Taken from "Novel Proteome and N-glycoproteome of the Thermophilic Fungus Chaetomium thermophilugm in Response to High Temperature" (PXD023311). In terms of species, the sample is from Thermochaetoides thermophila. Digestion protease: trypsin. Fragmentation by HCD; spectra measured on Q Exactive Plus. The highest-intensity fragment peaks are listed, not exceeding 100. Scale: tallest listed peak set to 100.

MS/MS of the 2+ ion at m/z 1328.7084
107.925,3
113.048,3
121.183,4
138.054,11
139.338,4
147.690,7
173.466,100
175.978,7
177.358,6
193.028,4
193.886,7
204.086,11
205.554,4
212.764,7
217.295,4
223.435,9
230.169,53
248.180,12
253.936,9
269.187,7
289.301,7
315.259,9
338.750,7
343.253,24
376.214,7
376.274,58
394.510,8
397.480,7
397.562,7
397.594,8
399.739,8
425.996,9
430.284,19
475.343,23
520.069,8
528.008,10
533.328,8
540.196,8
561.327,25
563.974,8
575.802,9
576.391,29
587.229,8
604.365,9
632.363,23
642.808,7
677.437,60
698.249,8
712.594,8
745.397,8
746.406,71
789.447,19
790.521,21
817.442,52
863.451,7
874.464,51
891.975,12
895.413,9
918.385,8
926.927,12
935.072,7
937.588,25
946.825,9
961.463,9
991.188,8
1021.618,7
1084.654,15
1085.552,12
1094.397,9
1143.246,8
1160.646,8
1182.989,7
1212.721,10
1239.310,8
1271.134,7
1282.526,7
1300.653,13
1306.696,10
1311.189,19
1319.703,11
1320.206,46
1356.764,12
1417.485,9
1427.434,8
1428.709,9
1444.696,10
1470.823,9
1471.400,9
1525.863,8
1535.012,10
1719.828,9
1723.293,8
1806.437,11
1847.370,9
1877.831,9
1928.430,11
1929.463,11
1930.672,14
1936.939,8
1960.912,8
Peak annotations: y1 376.274, y2 475.343, y3 576.391, y4 677.437, y5 790.521, y6 937.588, y7 1084.654, y8 1212.721, y10 1356.764, y11 1470.823, y14^2 891.975, b1 343.253, b2 430.284, b3 561.327, b4 632.363, b5 746.406, b6 817.442, b7 874.464, b9 1085.552, b11 1300.653, b13 1444.696, b15 1719.828, a1 315.259, a3 533.328, a4 604.365, a6 789.447, parent-18^2 1319.703, parent-17^2 1320.206, intact tag 230.169
Proposed sequence: [TMT6plex]-LSMANAGPNTNGSQFFITTVK[TMT6plex]
Estimated confidence: almost certain, 99%
PTMs: a TMT 6/10/11-plex tag on the N-terminus and a TMT 6/10/11-plex tag on K21
Chemical formula: C112[13C]8H192N28[15N]2O35S
Matched intensity: 52%
Bond coverage: 18 of 20
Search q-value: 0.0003
Protein match: Peptidyl-prolyl cis-trans isomerase (CTHT_0055370, G0SBZ8)
Residues: 159-179
Organism: Chaetomium thermophilum
Neutral mass: 2655.402 Da